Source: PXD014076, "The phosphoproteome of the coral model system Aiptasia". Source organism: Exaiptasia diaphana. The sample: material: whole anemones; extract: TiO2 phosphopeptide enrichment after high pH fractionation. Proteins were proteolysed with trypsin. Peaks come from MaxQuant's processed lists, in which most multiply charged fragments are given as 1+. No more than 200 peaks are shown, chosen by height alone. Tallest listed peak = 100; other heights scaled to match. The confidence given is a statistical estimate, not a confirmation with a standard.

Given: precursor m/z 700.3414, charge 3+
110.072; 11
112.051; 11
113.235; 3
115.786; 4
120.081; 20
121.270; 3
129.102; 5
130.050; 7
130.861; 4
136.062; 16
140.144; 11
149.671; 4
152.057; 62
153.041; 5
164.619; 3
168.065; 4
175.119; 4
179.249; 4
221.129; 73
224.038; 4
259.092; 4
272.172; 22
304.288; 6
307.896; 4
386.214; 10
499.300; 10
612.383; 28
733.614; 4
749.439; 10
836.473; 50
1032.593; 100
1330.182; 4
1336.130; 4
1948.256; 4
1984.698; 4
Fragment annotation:
| m/z | ion |
|---|---|
| 175.119 | y1 |
| 272.172 | y2 |
| 386.214 | y3 |
| 499.300 | y4 |
| 612.383 | y5 |
| 749.439 | y6 |
| 836.473 | y7 |
| 1032.593 | y9 |
| 221.129 | a2 |
| 110.072 | imm. H |
| 120.081 | imm. F |
Proposed sequence: TFM[+15.9949]GNNNGNTPVSHLLNPR
Match confidence: 0.90
Other candidates: none
Chemical formula: C88H139N29O29S
Calculated mass: 2098.0014 Da
Precursor error: +0.5 ppm
Explained intensity: 64%
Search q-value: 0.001
From protein: F5/8 type C domain-containing protein (A0A913YAD9)
Residues: 354-372
Protein's organism: Exaiptasia diaphana